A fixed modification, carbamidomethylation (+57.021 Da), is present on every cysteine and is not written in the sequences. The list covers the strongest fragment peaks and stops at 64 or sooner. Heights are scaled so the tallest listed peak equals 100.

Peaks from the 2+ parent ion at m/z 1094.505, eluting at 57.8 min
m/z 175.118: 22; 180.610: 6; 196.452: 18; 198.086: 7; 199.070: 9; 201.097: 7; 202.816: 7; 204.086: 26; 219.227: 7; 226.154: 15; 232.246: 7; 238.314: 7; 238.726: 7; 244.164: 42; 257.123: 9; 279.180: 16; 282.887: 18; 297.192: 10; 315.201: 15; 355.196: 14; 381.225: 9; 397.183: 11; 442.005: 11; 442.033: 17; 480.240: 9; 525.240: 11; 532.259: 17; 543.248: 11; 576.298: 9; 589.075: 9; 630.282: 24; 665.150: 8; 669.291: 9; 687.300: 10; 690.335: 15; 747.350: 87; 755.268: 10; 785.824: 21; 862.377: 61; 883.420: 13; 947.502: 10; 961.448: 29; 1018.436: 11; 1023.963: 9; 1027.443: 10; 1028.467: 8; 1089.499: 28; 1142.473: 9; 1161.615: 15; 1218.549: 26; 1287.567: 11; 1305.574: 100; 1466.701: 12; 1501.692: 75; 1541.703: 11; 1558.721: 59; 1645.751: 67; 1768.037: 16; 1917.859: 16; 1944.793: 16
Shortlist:
#1 AAAGGSQSGPVSEQVDGGTGNWR (0.99)
Chemical formula: C89H138N30O35
Theoretical neutral mass: 2186.9941 Da
Matched intensity: 61%
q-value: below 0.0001
From protein: Dynamin-1-like protein (DNM1L, A0A671VEB2)
Protein positions: 563-585
Observed mass: 2186.995 Da
Order taken from the database: A1-G4, G5-Q7, P10-V11, G18-T19, G20-W22
Annotation: {"y12": 1305.574, "y7": 747.350, "y14": 1501.692, "y16": 1645.751, "y8": 862.377, "y15": 1558.721, "y9": 961.448, "y10": 1089.499, "y11": 1218.549, "b8": 630.282, "y1": 175.118, "y4": 532.259, "y19": 1917.859, "y6": 690.335, "b11": 883.420, "y12-H2O": 1287.567, "y15-NH3": 1541.703, "b6-H2O": 397.183, "b7-H2O": 525.240, "b7": 543.248, "b9": 687.300, "int(AAGG)": 257.123, "b9-H2O": 669.291}

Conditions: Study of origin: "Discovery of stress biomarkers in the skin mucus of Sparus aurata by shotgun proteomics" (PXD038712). The biological material was derived from Sparus aurata. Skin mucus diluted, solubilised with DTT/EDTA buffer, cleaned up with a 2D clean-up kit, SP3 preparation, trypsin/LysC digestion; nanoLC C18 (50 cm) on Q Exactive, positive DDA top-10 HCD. Sample conditions: material: skin mucus; treatment: hypoxia. Proteolytic enzyme: trypsin. The experiment used Q Exactive as its mass spectrometer.